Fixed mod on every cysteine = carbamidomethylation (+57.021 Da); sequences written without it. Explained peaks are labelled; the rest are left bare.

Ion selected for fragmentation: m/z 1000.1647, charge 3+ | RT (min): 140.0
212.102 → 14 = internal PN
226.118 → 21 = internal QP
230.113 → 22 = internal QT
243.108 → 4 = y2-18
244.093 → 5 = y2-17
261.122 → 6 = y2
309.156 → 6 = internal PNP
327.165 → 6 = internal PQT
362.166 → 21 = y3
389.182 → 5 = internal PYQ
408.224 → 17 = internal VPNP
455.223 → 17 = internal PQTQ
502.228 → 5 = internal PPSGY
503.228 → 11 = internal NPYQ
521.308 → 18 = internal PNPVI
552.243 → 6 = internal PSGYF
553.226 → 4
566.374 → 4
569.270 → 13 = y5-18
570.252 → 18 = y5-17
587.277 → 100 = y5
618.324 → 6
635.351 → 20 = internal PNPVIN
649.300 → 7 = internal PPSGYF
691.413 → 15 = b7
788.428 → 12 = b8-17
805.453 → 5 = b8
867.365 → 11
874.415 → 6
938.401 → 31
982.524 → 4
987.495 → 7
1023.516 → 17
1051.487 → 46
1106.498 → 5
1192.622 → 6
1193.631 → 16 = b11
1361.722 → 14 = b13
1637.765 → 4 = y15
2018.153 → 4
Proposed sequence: AVPNPVINPYQPAPPSGYFM(ox)AAIPQTQN
Estimated probability: 0.85
Next best: none of these (0.15)
Modifications: oxidation on M20
Mass error: +0.9 ppm
Intensity explained: 73%
Bonds covered: 7 of 27
Protein's organism: Mus musculus
Neutral mass: 2997.472 Da
Residues whose order the peaks leave open: A1-I7, P9-Q11, P12-A13, P14-I23, P24-Q25, Q27-N28

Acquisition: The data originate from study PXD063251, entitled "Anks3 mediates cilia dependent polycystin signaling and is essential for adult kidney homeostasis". Source species: Mus musculus. Recorded for this sample: strain: Pkd1 flox/flox; Pax8rtTA; TetOCre; material: primary kidney cell culture; extract: anti-Anks3 immunoprecipitate, 75 kDa gel band. Proteolytic enzyme: trypsin. For these measurements the instrument was Q Exactive Plus.